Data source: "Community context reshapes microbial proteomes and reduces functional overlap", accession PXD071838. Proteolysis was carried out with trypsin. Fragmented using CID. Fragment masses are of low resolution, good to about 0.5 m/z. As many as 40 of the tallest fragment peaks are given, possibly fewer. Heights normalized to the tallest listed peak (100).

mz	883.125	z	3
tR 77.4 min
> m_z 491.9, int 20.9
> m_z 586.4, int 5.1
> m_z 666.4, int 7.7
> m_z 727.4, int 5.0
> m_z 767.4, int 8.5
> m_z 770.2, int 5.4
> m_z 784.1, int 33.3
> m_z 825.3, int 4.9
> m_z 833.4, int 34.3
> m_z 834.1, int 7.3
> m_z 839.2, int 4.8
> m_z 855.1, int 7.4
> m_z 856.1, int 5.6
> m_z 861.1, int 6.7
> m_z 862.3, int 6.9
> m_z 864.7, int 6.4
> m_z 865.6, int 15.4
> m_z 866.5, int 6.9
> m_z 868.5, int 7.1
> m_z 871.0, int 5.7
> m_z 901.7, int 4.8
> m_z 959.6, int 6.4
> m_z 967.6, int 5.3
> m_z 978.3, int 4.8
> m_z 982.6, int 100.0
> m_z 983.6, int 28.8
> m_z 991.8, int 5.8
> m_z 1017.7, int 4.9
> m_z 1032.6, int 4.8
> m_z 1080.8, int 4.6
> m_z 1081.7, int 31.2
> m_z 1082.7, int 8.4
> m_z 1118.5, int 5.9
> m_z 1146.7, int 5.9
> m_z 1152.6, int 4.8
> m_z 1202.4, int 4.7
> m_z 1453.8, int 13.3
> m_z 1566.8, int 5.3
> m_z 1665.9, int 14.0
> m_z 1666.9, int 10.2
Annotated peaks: y4 = 586.4, y8 = 982.6, y8^2+ = 491.9, y9 +V = 1081.7, y18^2+ = 991.8, b6 = 666.4, b7 +T = 767.4, b11 = 1152.6, b14 +EGD = 1453.8, b14^2+ = 727.4, b15 +I = 1566.8, b15^2+ = 784.1, b16 +V = 1665.9, b16^2+ = 833.4, y7-NH3 = 868.5, b18-H2O^2+ = 901.7, b22-H2O^2+ = 1146.7, y8 M+1 = 983.6, y9 M+1 = 1082.7, b16 M+1 = 1666.9
ID: NLPIEVTNGTLEGDIVPGEITFYR - good
PTMs: none; Molecular formula: C119H187N29O39; Cleavages seen: 7 of 23; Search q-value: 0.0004; Order not shown by the fragments: N1-V6, N8-L11, E12-D14, P17-I20, T21-R24